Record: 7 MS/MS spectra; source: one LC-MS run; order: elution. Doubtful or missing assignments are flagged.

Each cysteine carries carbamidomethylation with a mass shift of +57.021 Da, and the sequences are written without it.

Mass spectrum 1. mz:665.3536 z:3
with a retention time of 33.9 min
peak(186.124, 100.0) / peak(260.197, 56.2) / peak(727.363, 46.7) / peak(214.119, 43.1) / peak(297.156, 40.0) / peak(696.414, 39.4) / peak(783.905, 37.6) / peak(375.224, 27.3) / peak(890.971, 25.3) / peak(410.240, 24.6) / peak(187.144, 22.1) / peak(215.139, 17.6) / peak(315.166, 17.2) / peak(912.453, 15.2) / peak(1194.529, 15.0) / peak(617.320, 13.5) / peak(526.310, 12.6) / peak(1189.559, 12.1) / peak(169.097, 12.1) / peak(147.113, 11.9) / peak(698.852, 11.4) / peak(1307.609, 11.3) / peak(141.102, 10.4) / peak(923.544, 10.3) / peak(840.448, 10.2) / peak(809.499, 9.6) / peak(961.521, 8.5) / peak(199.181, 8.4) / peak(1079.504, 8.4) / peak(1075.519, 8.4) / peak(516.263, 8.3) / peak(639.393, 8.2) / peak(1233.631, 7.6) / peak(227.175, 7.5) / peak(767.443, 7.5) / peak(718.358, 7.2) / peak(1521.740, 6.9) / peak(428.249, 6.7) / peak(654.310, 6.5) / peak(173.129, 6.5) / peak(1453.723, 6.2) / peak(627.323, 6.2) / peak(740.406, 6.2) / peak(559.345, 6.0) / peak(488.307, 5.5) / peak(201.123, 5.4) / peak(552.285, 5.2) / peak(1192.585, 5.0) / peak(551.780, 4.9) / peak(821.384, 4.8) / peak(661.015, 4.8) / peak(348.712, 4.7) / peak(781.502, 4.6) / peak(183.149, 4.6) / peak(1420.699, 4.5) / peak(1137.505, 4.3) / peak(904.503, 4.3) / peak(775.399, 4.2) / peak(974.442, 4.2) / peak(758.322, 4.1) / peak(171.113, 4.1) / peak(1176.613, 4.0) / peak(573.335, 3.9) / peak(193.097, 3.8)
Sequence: NVTIIGYGSQGHAHALN[+0.9840]LK
Reliability: confident, 99%
Also possible: -
Mods: deamidation on N17; Elemental formula: C88H140N26O27; Explained intensity: 69%; Species: Cupriavidus necator
Peaks accounted for: 147.113: y1, 171.113: internal IG, 173.129: internal VT-CO, 186.124: a2, 187.144: internal TI-CO, 199.181: internal II-CO, 201.123: internal VT, 214.119: b2, 215.139: internal TI, 227.175: internal II, 260.197: y2, 297.156: b3-H2O, 315.166: b3, 375.224: y3, 410.240: b4-H2O, 428.249: b4, 488.307: y4, 559.345: y5, 617.320: y12++, 698.852: y13++, 718.358: b14++, 727.363: y14++, 767.443: y7, 775.399: y15-NH3++, 783.905: y15++, 840.448: y16++, 890.971: y17++, 904.503: y8, 961.521: y9, 1176.613: y11, 1233.631: y12, 1453.723: y14

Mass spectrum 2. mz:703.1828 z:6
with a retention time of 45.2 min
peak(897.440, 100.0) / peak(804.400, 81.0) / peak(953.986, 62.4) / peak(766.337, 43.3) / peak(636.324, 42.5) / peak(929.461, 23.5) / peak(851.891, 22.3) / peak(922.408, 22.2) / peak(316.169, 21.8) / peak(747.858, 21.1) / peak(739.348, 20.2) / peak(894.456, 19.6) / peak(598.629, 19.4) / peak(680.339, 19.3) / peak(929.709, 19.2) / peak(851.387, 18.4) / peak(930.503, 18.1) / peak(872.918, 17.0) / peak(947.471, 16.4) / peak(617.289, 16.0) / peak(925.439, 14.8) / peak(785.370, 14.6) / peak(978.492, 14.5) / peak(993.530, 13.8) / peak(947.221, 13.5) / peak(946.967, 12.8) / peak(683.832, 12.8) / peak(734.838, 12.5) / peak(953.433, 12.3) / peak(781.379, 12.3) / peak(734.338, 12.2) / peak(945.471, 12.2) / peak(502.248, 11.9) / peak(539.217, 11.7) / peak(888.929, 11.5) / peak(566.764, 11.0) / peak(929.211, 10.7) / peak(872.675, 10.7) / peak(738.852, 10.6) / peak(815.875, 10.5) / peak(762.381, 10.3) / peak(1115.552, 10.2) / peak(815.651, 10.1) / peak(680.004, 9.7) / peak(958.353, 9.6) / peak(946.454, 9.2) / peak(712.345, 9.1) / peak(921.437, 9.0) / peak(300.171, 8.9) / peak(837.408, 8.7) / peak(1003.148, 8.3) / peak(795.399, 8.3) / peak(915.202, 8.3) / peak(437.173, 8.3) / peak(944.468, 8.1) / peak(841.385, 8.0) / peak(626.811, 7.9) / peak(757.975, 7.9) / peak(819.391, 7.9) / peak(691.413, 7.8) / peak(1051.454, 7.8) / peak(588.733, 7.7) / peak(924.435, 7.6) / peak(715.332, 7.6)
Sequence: VAAGEAGGITQHIGAYHVETDRGVITFLDTPGHEAFTAM[+15.9949]R at M+2
Reliability: possible, 60%
Also possible: -
Peaks accounted for: 566.764: y10++, 617.289: y11++, 712.345: y6, 841.385: y7, 1003.148: y27+++

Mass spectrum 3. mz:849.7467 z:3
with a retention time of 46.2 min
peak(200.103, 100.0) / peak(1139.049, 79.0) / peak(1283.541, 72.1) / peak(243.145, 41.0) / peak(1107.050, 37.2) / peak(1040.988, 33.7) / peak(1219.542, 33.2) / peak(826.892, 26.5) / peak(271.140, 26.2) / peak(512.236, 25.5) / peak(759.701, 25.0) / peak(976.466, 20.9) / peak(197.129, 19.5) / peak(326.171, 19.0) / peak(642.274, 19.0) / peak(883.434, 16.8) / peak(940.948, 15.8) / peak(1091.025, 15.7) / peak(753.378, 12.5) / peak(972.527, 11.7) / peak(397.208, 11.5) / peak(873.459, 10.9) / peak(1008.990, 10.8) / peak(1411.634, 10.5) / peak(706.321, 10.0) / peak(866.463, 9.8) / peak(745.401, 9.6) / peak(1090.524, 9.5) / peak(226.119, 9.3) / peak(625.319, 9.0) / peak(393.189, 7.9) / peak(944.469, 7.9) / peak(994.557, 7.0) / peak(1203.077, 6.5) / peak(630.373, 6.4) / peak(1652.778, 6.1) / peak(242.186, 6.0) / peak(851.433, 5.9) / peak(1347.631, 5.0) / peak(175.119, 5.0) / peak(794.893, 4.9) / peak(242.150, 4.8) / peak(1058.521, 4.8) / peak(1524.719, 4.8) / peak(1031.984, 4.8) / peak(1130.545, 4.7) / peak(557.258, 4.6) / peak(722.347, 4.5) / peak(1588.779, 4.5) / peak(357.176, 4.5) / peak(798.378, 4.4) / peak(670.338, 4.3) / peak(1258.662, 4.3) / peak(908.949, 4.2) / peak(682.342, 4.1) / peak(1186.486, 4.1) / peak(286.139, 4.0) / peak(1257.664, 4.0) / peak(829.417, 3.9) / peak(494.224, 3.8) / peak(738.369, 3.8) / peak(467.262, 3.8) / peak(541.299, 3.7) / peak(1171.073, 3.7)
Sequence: AAGAPVEADIGALKPGEM[+15.9949]MTVEW[+31.9898]R
Reliability: possible, 50%
Also possible: AAGAPVEADIGALKPGEMM[+15.9949]TVEW[+31.9898]R, possible, 40%
The site of the modification is ambiguous.
Species: Cupriavidus necator
Peaks accounted for under the best match: 175.119: y1, 197.129: internal PV, 200.103: b3, 226.119: internal GAP, 242.150: internal IGA, 242.186: internal LK, 243.145: a4, 271.140: b4, 286.139: internal DIG, 326.171: internal PVE, 357.176: internal ADIG, 393.189: y2, 397.208: internal APVE, 467.262: b6, 512.236: internal PVEAD, 625.319: internal PVEADI, 642.274: y10++, 706.321: y11++, 722.347: y5, 794.893: y14-CH4SO++, 798.378: y13++, 826.892: y14++, 851.433: y15-CH4SO++, 883.434: y15++, 908.949: y16-CH4SO++, 940.948: y16++, 944.469: y17-CH4SO++, 976.466: y17++, 1008.990: y18-CH4SO++, 1031.984: y18-H2O++, 1040.988: y18++, 1058.521: y19-CH4SO++, 1090.524: y19++, 1091.025: y19++ iso1, 1107.050: y20-CH4SO++, 1130.545: y20-NH3++, 1139.049: y20++, 1171.073: y22-CH4SO++, 1186.486: y9, 1203.077: y22++, 1219.542: y10-CH4SO, 1283.541: y10, 1347.631: y11-CH4SO, 1411.634: y11, 1524.719: y12, 1588.779: y14-CH4SO, 1652.778: y14

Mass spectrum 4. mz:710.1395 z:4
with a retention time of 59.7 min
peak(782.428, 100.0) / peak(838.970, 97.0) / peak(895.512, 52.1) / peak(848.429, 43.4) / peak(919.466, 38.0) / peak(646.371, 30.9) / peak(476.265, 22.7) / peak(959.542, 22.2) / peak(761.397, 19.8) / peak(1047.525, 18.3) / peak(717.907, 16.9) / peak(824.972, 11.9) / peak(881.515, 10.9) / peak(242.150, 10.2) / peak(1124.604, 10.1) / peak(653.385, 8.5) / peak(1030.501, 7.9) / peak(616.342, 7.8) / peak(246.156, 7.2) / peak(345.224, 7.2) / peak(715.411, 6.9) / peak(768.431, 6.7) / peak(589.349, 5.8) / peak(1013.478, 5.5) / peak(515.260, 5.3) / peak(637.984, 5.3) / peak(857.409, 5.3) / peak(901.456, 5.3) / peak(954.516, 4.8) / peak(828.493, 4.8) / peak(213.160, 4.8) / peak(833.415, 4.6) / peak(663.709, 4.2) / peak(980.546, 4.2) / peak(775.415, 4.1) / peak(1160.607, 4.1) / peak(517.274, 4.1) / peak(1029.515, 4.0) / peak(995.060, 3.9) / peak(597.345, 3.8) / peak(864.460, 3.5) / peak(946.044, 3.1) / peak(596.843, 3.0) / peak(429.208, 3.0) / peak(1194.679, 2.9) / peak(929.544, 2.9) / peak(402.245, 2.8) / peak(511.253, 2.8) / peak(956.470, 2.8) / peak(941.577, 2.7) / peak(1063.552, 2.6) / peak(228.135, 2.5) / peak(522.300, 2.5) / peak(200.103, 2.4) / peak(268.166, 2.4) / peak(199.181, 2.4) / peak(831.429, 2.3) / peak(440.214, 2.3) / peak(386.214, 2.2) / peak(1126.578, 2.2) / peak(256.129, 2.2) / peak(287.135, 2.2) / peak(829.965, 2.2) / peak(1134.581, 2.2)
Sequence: IERAEAIRPGVLEEILQASDGIMVAR at M+1
Reliability: confident, 99%
Also possible: -
Mods: none; Elemental formula: C122H210N36O39S; Explained intensity: 81%; Species: Cupriavidus necator
Peaks accounted for: 200.103: internal QA, 213.160: internal VL, 242.150: internal LQ, 246.156: y2, 287.135: internal QAS, 345.224: y3, 476.265: y4, 515.260: y10-H2O++, 589.349: y5, 596.843: b11++, 597.345: b16+++, 646.371: y6, 653.385: b12++, 663.709: b18+++, 717.907: b13++, 761.397: y7, 782.428: b14++, 829.965: b15-H2O++, 838.970: b15++, 848.429: y8, 864.460: b24+++, 895.512: b16++, 901.456: y9-H2O, 919.466: y9, 959.542: b17++, 995.060: b18++, 1029.515: y10-H2O, 1030.501: y10-NH3, 1047.525: y10, 1124.604: b21++, 1160.607: y11

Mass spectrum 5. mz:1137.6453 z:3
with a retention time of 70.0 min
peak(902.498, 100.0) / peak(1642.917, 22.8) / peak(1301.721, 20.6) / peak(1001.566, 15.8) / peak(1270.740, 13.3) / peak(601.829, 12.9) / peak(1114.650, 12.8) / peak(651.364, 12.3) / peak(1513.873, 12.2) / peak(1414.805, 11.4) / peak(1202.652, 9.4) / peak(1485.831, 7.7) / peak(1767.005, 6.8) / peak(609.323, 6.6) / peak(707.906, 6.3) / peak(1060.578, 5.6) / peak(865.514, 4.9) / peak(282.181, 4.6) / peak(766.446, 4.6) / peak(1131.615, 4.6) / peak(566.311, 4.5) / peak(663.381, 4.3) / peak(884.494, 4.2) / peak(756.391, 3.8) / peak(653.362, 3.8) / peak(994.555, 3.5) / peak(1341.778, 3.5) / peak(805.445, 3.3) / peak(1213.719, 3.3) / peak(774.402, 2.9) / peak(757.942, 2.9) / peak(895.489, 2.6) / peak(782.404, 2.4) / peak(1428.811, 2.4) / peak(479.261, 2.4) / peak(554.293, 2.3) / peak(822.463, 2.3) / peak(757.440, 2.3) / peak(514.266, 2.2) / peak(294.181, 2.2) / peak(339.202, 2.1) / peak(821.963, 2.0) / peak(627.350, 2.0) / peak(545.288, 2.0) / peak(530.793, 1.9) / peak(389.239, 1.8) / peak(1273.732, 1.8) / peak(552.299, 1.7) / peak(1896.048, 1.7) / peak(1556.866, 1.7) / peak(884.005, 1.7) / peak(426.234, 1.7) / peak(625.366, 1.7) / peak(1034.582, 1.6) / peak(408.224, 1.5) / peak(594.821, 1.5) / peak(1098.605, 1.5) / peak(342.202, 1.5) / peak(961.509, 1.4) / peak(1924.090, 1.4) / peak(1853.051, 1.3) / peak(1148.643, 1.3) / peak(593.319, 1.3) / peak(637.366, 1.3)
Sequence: ILALHDPSNVAAVIVEPLAGSAGVLVPPVGYLEK at M+2
Reliability: confident, 99%
Also possible: -
Mods: none; Elemental formula: C158H258N38O45; Explained intensity: 89%; Species: Cupriavidus necator
Peaks accounted for: 282.181: internal PLA, 294.181: internal VPP, 339.202: internal PLAG, 342.202: internal IVE, 389.239: y3, 426.234: internal PLAGS, 514.266: internal PPVGY, 530.793: b10++, 552.299: y4, 566.311: b11++, 593.319: b12-NH3++, 601.829: b12++, 609.323: y5, 627.350: internal PPVGYL, 651.364: b13++, 663.381: b6, 707.906: b14++, 757.440: b15++, 757.942: b15++ iso1, 805.445: y7, 821.963: b16++, 822.463: b16++ iso1, 884.005: y18++, 884.494: y8-H2O, 902.498: y8, 961.509: b9, 1001.566: y9, 1034.582: b21++, 1060.578: b10, 1098.605: b23++, 1114.650: y10, 1131.615: b11, 1202.652: b12, 1213.719: y11, 1270.740: y12, 1273.732: a13, 1301.721: b13, 1341.778: y13, 1414.805: b14, 1428.811: y14, 1485.831: y15, 1513.873: b15, 1556.866: y16, 1642.917: b16, 1767.005: y18, 1853.051: b18, 1896.048: y19, 1924.090: b19

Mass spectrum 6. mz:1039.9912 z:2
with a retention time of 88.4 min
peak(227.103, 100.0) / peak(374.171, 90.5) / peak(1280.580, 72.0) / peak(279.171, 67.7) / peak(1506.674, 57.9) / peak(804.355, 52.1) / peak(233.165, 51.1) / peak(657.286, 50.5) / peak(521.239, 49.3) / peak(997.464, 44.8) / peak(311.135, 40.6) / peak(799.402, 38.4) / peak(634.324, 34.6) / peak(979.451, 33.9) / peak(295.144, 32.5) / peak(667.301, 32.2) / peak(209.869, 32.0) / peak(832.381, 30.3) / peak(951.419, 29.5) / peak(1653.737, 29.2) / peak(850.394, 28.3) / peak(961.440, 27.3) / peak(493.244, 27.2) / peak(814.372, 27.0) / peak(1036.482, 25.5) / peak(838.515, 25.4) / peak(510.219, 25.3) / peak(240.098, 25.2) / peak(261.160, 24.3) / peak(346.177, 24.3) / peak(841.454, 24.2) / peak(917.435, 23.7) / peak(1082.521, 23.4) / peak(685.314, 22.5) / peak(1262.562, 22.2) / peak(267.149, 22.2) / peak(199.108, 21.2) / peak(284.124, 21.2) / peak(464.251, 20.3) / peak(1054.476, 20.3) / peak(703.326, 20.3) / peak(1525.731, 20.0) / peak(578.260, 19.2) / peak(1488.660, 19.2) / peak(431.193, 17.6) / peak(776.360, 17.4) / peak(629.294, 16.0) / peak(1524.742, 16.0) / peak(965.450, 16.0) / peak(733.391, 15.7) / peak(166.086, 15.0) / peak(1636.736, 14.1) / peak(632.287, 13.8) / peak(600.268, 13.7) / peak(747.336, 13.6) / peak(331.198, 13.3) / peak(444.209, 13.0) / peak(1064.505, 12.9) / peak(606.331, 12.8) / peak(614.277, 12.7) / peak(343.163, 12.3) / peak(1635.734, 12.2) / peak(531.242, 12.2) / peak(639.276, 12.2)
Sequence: STGLGDTAFFGPEPEFFIF
Reliability: confident, 99%
Also possible: -
Mods: none; Elemental formula: C101H135N19O29; Explained intensity: 51%; Species: Cupriavidus necator
Peaks accounted for: 166.086: y1, 261.160: y2-H2O, 279.171: y2, 284.124: internal GPE, 343.163: internal GLGD, 374.171: internal PEF, 431.193: internal FGPE, 521.239: internal PEFF, 531.242: b6, 600.268: internal PEPEF, 614.277: b7-H2O, 632.287: b7, 634.324: internal PEFFI, 685.314: b8-H2O, 703.326: b8, 747.336: internal PEPEFF, 799.402: y6, 832.381: b9-H2O, 850.394: b9, 979.451: b10-H2O, 997.464: b10, 1036.482: b11-H2O, 1054.476: b11, 1064.505: y9-H2O, 1082.521: y9, 1262.562: b13-H2O, 1280.580: b13, 1488.660: b15-H2O, 1506.674: b15, 1635.734: b16-H2O, 1636.736: b16-H2O iso1, 1653.737: b16

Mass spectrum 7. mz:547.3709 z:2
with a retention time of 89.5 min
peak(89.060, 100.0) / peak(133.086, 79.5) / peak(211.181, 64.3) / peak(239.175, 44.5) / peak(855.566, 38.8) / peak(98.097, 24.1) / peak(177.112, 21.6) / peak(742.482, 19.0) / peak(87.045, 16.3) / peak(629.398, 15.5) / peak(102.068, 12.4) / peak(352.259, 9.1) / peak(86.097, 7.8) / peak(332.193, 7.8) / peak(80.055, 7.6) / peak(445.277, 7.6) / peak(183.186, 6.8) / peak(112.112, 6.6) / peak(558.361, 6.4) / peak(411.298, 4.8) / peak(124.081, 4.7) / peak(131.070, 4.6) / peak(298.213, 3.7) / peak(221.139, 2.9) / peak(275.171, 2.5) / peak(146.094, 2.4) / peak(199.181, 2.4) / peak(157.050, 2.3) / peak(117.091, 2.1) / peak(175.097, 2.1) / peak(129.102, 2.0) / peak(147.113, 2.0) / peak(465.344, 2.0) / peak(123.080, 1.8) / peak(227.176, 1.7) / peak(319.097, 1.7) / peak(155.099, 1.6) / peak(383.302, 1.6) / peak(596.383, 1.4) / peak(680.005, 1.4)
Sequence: [+26.0157]-IVIIALLGGAK
Reliability: likely, 80%
Also possible: -
Peaks accounted for: 86.097: L/I immonium, 112.112: a1, 129.102: y1-H2O, 147.113: y1, 199.181: internal II-CO, 211.181: a2, 227.176: internal II, 239.175: b2, 275.171: y3, 298.213: internal IIA, 332.193: y4, 352.259: b3, 411.298: internal IIAL, 445.277: y5, 465.344: b4, 558.361: y6, 629.398: y7, 742.482: y8, 855.566: y9

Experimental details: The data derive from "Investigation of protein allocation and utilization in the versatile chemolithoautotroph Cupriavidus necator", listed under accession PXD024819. organism=Cupriavidus necator H16. Conditions of this sample: strain: H16 (DSM 428); genome: GCA_000009285.2; material: whole cells; setting: chemostat steady state; medium: minimal medium, ammonium limitation (fructose carbon source); dilution rate: 0.25 per hour. Digestion was done with trypsin. Precursors were fragmented using HCD; instrument: Q Exactive HF.